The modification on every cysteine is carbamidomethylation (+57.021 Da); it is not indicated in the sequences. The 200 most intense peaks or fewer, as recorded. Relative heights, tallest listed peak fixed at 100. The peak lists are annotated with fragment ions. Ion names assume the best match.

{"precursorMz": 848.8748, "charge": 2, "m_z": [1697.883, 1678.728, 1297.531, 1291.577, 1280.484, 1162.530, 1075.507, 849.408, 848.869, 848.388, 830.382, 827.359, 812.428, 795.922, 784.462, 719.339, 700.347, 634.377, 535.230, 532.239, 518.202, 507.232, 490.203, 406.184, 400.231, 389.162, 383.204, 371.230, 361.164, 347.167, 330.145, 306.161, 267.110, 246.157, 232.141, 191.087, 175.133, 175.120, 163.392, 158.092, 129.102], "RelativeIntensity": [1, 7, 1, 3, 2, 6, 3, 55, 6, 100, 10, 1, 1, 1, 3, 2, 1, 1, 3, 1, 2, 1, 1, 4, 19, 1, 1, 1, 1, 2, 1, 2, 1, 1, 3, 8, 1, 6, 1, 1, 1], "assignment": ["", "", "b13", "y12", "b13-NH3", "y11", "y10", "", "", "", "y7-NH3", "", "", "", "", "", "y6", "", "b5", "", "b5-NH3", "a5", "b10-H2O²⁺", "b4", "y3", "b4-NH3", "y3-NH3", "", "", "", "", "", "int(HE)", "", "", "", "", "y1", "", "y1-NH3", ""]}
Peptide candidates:
#1 [Delta:H(2)C(2)]-QGGHESGGNFANDPQR | unlikely
Precursor neutral mass: 1695.735 Da

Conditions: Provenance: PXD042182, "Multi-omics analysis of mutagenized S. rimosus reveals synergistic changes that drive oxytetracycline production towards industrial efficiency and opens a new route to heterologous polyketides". Organism(s): Streptomyces rimosus subsp. rimosus. Recorded for this sample: material: cells. Proteins were proteolysed with trypsin. Spectra from Q Exactive HF. The peak lists were processed by MaxQuant, which moves fragments of known charge to their 1+ m/z.